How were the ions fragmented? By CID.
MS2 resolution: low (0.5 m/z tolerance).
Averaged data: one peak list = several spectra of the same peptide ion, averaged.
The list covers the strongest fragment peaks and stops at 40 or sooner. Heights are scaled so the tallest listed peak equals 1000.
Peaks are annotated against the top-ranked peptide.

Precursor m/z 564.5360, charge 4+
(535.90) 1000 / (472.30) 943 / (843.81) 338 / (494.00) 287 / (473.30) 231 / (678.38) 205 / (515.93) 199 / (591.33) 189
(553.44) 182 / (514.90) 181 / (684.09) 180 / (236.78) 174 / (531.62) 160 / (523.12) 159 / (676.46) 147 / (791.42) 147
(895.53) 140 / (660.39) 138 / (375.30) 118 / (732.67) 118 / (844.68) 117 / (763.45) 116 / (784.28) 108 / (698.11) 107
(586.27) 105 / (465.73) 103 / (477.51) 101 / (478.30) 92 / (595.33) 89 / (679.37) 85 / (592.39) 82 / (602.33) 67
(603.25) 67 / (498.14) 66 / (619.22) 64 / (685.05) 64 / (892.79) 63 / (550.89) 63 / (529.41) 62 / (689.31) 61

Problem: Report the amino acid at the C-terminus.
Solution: R (arginine).

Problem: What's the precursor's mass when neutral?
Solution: 2254.115 Da, where the mass equals 4 times (m/z − 1.00728).

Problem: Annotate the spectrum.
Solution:
| m/z | ion |
|---|---|
| 375.30 | y3 +SIR |
| 472.30 | y4 +P |
| 236.78 | y4++ |
| 676.46 | y6 +GF |
| 763.45 | y7 +S |
| 591.33 | b5 |
| 678.38 | b6 +S |
| 791.42 | b7 +I |
| 689.31 | b11++ |
| 892.79 | b15++ |
| 684.09 | y12-H3PO4++ |
| 660.39 | b6-H2O |
| 698.11 | b12-H3PO4++ |
| 843.81 | b15-H3PO4++ |
| 595.33 | b15+++ or b16-H3PO4+++ |
| 473.30 | y4 iso1 |
| 592.39 | b5 iso1 |
| 679.37 | b6 iso1 |

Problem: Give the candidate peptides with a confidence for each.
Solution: RFSSISIYKS(+79.97)KDSGFPSIR (confidence 0.85); alternatively RFSSISIY(+79.97)KSKDSGFPSIR (confidence 0.05); alternatively RFSSISIYKSKDS(+79.97)GFPSIR (confidence 0.05)

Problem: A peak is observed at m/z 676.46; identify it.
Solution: At m/z 676.46: y6, corresponding to the last 6 residues (GFPSIR), charge 1+.

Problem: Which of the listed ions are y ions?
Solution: y3, y4, y6 and y7.

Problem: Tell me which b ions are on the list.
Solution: b5, b6, b7, b11 and b15.